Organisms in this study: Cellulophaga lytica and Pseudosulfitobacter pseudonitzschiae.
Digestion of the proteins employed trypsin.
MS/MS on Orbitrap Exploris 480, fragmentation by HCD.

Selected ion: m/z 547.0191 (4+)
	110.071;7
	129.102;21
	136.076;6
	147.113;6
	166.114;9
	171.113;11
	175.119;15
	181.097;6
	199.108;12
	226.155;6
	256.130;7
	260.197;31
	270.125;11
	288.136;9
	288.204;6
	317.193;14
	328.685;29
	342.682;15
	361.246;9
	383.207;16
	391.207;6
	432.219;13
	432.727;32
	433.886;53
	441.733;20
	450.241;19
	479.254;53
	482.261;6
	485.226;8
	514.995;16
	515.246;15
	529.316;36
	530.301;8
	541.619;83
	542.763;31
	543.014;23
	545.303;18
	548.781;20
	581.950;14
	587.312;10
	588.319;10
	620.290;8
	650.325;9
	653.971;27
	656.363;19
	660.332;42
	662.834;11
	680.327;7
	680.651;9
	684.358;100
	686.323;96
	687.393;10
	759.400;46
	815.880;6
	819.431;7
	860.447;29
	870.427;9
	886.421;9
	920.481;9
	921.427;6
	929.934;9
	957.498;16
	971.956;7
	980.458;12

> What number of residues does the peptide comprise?
It has 17 residues.

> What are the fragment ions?
y1 +R at 175.12, y2^2 +R at 166.11, y6^2 at 450.24, y9^2 +ERD at 650.33, y9^3 at 433.89, y11^3 +ED at 515.25, y12^2 +S at 815.88, y13^3 +L at 581.95, y14^2 +D at 929.93, y14^3 at 620.29, y15^2 +T at 980.46, y15^3 at 653.97, y16^3 +P at 686.32, y16^4 at 515.00, b2 +KP at 226.16, b8 at 886.42, y6-NH3^2 at 441.73, y14-NH3^2 at 921.43, y15-NH3^2 at 971.96, prec-NH3^4 at 542.76, imm. Y at 136.08, prec-NH3^4 13C at 543.01

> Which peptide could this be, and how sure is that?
{"KPTDLSEDERDYYLERR": 0.99}
Likely also present: GGLRYHPTVDIDAAR, 3+, precursor 547.62. Ions: y3 at 317.19, y4 at 432.22, y5 at 545.30, y6 at 660.33, b6 at 684.36, y7 at 759.40, y8 at 860.45, y9 at 957.50